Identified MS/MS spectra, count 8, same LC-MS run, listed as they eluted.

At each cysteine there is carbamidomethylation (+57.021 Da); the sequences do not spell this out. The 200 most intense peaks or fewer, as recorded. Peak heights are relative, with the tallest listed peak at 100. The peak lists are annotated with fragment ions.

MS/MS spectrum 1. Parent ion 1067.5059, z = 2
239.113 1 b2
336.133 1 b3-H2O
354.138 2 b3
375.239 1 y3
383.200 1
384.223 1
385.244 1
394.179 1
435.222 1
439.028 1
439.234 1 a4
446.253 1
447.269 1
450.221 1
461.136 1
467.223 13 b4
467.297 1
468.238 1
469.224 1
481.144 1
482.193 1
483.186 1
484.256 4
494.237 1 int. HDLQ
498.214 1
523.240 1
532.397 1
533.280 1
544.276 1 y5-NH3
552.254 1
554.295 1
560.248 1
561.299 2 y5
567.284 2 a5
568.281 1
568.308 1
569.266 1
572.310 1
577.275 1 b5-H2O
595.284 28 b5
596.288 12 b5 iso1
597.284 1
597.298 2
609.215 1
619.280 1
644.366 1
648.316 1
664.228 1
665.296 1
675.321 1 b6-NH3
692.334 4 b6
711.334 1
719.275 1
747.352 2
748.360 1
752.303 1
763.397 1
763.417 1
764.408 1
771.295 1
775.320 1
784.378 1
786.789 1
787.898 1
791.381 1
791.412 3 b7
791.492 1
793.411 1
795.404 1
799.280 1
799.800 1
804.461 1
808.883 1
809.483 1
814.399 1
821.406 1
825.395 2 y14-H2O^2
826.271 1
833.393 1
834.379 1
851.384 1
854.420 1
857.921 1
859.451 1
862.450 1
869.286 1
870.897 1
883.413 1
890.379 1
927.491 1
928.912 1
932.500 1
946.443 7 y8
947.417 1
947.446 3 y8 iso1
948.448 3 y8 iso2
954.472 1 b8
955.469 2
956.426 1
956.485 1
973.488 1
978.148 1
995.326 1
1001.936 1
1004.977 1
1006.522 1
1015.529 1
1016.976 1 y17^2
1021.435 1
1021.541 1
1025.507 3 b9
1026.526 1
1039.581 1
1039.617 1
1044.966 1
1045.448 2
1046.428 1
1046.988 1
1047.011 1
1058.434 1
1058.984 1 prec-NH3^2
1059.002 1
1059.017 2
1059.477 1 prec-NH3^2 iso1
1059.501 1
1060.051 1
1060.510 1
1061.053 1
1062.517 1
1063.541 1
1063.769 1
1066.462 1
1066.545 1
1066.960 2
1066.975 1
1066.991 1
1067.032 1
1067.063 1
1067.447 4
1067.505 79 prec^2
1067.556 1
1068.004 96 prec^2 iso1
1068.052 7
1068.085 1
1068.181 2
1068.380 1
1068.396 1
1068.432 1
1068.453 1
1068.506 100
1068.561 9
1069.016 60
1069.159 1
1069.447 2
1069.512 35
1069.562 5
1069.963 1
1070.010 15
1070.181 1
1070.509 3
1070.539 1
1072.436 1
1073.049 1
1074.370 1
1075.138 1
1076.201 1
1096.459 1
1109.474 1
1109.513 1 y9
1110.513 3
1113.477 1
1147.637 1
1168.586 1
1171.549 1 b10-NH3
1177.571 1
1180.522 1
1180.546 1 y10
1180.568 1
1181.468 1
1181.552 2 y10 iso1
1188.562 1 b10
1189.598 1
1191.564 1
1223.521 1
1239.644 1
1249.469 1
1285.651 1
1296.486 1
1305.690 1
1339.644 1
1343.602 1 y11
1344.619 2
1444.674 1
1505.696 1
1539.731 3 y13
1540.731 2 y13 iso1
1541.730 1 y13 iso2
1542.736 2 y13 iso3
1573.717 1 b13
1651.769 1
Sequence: THDLQPVYAYPQCDASIR 99%
Intensity explained: 43%
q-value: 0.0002

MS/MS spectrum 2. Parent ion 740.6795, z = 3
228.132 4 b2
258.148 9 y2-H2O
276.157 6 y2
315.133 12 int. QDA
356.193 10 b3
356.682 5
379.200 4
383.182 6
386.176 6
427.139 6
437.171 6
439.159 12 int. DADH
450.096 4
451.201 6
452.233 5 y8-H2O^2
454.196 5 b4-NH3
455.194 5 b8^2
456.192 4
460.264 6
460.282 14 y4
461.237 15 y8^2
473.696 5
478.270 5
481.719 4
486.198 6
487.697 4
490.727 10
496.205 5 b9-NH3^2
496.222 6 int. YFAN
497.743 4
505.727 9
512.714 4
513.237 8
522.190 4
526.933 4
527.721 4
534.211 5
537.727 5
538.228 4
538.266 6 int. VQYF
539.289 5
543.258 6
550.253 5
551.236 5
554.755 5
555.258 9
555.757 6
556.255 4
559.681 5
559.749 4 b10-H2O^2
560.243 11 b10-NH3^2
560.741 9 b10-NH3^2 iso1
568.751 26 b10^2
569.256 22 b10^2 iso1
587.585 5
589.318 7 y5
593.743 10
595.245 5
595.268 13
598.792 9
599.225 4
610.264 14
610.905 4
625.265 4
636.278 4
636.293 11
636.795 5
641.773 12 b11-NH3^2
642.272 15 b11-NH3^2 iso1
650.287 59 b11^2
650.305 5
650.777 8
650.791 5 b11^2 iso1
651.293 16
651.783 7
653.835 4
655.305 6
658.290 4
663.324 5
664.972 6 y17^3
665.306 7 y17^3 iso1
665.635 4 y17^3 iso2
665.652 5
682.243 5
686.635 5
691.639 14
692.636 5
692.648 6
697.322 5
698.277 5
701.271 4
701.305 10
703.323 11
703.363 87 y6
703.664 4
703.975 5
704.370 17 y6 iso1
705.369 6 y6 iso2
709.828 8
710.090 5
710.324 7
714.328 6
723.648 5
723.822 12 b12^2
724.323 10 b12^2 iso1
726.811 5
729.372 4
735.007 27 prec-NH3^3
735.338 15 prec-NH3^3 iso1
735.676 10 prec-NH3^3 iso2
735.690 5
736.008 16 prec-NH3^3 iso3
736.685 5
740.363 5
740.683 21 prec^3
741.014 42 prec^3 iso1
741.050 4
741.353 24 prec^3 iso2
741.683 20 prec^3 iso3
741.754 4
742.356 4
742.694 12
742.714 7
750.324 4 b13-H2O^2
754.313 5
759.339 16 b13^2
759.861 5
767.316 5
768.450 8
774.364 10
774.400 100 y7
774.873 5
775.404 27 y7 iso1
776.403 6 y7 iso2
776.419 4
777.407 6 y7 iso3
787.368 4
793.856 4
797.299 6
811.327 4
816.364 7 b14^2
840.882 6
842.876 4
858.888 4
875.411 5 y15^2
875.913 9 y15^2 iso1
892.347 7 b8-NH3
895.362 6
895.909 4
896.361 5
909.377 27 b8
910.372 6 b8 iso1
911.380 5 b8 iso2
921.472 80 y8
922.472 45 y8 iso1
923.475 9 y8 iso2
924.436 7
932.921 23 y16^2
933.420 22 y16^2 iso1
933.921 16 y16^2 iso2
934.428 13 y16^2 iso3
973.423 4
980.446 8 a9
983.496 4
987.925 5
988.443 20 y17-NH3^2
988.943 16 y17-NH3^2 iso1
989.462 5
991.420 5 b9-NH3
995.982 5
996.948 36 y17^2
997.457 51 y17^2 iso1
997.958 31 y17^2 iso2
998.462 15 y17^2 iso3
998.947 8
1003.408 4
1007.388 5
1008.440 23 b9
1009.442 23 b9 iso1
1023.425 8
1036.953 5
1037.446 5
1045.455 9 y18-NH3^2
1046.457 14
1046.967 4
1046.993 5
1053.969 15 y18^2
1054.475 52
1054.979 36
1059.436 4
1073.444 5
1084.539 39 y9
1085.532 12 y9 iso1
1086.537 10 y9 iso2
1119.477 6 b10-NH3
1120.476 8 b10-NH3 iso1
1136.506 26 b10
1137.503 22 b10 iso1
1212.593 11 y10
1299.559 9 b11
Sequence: LNQDADHDVQYFANEALEK 99%
Intensity explained: 65%
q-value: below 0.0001

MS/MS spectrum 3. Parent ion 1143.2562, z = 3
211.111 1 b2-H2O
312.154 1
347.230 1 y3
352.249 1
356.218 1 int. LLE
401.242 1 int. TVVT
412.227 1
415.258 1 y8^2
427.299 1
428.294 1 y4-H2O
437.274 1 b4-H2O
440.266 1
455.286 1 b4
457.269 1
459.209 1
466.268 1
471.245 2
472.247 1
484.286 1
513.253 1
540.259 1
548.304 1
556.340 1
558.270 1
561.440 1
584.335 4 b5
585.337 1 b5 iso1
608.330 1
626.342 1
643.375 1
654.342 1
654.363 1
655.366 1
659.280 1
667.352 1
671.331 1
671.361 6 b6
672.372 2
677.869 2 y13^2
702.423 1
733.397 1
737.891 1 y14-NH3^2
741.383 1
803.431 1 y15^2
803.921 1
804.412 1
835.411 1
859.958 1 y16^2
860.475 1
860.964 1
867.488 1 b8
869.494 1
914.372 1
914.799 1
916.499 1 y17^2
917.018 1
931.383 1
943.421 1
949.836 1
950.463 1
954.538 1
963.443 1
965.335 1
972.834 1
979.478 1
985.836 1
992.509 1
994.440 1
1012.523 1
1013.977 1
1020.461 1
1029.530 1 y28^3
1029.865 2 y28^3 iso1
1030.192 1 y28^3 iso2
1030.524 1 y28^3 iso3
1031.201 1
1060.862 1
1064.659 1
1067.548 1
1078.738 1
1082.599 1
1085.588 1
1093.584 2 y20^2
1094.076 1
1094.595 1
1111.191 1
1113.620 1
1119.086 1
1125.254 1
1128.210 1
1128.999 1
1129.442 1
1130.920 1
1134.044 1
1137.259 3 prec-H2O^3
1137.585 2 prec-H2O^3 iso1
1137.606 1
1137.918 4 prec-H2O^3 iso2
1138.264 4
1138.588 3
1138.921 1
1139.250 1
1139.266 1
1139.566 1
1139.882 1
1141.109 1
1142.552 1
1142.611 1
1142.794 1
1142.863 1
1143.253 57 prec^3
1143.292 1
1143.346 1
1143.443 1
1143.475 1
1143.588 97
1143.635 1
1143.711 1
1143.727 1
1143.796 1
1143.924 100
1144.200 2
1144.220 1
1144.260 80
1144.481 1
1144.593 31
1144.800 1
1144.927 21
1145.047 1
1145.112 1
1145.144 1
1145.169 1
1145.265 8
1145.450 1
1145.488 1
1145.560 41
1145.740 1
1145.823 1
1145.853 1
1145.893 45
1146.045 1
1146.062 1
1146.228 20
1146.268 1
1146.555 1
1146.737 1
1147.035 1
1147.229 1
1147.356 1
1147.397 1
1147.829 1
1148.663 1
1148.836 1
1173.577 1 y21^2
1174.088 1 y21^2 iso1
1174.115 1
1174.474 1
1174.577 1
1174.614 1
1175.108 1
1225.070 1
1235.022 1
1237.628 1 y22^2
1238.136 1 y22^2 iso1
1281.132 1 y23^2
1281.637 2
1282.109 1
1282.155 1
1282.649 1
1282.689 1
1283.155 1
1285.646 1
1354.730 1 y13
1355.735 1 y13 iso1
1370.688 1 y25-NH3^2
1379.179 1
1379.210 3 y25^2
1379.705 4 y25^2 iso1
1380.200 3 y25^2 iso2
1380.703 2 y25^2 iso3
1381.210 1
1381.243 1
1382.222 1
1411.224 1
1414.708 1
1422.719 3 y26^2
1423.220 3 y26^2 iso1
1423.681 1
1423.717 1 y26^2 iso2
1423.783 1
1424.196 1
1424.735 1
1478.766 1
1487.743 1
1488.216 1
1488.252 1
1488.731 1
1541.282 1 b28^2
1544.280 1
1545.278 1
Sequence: EVLLESPVSQCPQELLNHPDAQNKPGTVVTK 90%
Intensity explained: 17%
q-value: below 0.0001

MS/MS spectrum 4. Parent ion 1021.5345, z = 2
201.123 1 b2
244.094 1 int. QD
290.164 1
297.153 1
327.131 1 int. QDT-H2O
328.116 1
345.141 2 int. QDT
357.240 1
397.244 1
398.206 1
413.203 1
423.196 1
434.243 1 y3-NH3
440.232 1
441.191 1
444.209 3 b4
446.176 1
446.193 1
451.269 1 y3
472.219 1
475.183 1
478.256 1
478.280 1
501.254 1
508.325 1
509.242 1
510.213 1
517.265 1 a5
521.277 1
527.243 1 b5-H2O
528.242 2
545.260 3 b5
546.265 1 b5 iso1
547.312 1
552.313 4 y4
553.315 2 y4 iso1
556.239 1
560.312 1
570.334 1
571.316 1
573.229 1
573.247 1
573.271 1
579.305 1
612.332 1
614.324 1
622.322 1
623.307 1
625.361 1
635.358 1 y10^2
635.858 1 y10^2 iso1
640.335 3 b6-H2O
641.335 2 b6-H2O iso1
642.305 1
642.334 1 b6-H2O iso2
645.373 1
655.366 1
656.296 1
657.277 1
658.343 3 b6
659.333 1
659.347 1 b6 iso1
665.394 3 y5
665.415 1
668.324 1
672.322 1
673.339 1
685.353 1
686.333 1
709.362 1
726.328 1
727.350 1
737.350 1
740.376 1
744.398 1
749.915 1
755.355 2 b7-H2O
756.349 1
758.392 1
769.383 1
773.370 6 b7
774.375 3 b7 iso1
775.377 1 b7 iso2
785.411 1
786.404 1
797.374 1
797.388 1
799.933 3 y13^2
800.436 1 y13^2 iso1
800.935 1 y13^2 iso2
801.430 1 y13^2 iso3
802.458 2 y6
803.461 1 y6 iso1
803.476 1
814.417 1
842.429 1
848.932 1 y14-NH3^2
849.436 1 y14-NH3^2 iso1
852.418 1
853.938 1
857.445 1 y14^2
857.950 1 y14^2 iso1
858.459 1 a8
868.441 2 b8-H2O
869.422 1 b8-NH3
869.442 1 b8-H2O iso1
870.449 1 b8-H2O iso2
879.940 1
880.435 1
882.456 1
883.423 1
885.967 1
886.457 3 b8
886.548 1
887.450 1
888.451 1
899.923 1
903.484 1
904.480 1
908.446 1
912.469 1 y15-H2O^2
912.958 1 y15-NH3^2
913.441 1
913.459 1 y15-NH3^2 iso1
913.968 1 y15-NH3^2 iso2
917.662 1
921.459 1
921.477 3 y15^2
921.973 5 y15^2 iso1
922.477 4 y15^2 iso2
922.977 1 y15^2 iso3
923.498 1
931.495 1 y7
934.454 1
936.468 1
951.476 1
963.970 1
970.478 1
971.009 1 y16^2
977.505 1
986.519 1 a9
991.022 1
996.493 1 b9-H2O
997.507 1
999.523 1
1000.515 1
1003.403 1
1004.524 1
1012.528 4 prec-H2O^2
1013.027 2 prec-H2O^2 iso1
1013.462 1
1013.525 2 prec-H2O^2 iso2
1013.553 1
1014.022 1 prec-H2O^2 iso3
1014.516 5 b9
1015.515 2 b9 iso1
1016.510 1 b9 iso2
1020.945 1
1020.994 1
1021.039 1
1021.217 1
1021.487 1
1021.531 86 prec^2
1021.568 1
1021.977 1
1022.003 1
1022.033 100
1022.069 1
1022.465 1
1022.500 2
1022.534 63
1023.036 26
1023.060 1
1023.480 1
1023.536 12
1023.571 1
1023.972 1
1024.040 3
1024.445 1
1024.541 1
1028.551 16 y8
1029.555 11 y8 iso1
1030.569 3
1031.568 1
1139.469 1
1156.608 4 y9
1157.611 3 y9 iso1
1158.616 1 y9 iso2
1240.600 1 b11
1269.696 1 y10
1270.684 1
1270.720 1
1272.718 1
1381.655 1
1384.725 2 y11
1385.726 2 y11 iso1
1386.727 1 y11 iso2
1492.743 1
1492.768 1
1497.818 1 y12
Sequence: TVQDTIDLQPEHITLYR 99%
Intensity explained: 46%
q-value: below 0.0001

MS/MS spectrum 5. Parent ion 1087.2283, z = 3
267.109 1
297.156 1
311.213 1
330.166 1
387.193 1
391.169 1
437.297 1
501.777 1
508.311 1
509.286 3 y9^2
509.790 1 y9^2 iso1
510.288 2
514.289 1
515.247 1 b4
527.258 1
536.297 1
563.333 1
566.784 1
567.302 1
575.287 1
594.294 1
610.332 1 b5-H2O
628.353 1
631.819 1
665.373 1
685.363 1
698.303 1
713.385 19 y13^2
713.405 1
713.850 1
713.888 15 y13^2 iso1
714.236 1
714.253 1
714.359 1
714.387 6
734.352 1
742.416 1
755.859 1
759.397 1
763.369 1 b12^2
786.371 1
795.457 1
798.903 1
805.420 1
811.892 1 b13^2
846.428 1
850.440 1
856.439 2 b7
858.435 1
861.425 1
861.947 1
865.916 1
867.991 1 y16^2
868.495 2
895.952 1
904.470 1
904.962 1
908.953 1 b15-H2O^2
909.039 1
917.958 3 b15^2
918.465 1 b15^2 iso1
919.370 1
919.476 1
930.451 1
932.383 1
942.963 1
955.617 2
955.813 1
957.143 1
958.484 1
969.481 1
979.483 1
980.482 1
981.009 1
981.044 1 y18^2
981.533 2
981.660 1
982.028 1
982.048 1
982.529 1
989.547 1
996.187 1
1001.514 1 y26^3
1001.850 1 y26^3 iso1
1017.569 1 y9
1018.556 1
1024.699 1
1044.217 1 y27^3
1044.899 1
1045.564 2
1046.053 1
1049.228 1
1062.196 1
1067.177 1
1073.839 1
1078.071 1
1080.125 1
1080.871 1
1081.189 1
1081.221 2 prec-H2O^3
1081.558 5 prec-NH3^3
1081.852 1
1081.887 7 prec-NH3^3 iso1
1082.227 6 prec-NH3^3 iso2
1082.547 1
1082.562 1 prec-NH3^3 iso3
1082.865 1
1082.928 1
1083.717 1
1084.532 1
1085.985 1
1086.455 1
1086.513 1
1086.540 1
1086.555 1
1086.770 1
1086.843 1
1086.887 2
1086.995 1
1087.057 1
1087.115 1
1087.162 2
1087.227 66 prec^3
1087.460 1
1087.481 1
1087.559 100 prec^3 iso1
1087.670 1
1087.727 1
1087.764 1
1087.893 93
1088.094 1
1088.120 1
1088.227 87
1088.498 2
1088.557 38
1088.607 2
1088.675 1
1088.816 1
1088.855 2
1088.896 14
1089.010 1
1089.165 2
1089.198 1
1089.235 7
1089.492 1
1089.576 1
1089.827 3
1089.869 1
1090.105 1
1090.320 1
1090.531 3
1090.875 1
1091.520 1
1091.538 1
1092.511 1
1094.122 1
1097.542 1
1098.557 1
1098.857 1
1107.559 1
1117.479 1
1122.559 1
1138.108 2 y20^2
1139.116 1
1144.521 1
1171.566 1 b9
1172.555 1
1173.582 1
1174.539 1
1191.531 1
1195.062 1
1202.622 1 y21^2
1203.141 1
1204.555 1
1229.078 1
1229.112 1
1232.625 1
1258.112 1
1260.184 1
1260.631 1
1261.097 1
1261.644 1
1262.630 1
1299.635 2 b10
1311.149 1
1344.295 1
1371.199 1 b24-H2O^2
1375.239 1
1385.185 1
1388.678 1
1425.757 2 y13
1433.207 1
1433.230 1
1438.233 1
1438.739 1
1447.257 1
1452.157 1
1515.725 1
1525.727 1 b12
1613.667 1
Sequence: EKQELIDEWQPEPLVPPVDPNHPALNVR 90%
Intensity explained: 39%
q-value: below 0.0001

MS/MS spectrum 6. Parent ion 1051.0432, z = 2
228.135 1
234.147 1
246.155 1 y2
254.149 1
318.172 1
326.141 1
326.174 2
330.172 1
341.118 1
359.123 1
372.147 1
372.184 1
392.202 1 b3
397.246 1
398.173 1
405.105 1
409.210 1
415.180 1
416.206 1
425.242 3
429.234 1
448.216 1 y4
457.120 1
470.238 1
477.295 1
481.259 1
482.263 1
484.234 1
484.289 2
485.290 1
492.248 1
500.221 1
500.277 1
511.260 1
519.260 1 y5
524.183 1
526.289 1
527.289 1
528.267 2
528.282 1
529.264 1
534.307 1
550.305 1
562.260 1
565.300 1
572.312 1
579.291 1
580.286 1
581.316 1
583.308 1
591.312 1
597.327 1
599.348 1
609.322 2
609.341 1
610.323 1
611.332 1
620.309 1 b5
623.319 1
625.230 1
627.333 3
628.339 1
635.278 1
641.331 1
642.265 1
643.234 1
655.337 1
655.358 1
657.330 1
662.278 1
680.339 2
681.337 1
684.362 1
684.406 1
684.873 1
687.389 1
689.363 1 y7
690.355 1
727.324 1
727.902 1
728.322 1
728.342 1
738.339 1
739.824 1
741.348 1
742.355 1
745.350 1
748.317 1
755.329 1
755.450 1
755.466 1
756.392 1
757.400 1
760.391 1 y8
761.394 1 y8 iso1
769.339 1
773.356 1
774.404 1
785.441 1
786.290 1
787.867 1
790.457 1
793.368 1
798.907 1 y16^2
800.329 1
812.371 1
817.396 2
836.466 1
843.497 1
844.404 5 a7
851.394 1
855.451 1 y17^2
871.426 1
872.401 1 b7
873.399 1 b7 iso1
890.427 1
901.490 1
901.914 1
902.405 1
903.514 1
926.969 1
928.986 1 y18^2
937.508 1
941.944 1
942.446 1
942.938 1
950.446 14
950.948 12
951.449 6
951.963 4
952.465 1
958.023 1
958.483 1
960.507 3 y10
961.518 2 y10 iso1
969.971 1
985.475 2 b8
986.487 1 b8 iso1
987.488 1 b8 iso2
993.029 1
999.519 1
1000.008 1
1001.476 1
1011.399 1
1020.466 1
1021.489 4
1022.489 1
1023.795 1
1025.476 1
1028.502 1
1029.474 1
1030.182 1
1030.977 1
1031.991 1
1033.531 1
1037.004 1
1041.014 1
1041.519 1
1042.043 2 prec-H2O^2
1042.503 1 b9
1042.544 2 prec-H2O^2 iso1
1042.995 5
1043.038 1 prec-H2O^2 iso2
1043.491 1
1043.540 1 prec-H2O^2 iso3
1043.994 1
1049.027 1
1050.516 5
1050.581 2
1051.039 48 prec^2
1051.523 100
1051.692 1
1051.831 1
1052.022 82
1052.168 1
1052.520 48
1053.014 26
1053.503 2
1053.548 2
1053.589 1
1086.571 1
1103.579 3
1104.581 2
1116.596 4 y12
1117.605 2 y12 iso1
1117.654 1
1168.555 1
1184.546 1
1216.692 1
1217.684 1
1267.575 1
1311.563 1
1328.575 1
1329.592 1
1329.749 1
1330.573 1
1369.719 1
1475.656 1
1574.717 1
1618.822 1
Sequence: IMFIDDHIGVSIAGLASDAR 90%
Intensity explained: 16%
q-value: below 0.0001

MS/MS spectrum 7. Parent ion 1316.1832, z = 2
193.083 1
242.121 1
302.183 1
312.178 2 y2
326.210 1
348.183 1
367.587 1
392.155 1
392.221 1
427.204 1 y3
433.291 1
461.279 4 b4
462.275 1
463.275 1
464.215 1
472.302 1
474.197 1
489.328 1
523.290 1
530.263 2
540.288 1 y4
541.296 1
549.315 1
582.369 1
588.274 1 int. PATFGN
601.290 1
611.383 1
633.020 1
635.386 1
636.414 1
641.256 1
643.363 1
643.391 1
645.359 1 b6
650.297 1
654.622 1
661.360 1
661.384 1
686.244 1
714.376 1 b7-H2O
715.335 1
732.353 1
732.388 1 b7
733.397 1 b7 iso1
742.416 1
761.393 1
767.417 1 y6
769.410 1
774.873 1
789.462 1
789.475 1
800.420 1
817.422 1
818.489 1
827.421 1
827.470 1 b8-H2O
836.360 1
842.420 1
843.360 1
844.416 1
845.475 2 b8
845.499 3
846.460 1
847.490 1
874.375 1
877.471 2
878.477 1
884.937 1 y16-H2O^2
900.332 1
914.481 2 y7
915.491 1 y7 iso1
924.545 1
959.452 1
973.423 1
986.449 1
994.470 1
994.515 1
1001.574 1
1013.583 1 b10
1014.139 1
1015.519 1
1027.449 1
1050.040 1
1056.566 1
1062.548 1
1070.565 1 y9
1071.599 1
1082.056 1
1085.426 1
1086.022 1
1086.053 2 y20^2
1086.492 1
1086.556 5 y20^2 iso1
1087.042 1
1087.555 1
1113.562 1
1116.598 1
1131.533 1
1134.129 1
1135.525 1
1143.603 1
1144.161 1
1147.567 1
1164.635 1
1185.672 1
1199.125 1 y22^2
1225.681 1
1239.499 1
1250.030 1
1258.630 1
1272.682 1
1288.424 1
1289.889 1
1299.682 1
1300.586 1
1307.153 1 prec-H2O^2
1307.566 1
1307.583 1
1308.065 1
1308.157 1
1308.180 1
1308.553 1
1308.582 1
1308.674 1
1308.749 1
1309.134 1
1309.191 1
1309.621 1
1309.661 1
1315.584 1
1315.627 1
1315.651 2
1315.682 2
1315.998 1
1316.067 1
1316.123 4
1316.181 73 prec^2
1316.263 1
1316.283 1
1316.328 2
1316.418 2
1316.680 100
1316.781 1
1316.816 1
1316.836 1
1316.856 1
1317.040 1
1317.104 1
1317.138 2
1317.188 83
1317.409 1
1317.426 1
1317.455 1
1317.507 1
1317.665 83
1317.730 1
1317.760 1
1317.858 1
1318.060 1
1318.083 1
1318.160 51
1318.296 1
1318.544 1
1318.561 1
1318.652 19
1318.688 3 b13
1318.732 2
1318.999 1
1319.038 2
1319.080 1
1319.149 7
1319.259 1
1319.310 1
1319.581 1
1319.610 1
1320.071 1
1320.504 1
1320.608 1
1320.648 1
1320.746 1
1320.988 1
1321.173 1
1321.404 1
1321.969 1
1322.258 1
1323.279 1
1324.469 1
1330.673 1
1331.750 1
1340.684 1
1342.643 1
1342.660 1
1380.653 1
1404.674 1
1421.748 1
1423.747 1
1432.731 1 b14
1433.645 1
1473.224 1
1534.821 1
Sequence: YALLPSSLPATFGNEGVFQVIDHR 99%
Intensity explained: 18%
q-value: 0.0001

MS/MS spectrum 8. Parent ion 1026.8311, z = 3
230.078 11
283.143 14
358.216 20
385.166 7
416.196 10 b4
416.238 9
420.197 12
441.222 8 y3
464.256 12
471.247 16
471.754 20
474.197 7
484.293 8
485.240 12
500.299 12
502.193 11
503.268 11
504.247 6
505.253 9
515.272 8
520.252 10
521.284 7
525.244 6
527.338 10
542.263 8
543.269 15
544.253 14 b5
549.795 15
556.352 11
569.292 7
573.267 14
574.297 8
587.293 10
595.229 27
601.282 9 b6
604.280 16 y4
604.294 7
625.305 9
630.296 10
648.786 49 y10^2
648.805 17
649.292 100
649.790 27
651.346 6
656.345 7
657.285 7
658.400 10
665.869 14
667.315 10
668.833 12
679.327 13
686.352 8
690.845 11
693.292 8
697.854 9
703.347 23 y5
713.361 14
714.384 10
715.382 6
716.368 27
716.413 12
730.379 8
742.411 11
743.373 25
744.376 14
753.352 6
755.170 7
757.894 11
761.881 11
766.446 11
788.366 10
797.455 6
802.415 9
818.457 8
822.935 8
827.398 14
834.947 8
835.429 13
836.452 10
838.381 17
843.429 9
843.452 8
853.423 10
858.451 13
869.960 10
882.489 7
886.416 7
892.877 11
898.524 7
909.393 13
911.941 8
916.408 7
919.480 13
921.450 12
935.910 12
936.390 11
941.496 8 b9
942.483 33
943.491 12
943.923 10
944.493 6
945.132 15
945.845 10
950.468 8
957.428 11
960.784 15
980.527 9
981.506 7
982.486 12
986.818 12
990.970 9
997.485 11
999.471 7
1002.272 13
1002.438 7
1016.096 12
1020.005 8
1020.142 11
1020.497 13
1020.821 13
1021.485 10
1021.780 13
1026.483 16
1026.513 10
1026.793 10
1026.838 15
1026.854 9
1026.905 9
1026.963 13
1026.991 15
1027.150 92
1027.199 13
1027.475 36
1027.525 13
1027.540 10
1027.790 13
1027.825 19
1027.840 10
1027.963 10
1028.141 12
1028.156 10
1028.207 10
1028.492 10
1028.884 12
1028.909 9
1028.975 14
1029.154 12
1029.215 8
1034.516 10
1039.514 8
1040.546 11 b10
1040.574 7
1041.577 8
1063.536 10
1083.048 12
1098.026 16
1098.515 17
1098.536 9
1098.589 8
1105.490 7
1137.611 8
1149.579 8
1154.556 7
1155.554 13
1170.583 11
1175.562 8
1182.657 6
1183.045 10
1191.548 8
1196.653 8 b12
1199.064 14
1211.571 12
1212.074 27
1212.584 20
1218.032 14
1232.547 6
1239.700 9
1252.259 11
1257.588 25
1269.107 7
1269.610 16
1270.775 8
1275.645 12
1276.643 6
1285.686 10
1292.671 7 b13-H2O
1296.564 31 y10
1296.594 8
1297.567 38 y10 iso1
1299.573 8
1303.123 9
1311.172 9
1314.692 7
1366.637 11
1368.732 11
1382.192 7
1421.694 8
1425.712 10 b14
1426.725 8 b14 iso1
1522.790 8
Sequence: CALAQGVQIVGVNDPFIPADYM(+15.99)VYM(+15.99)FK 90%
Intensity explained: 10%
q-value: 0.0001

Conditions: The sample material stems from Adineta vaga. Peptides were produced with trypsin as the protease. The spectra were recorded on timsTOF Pro.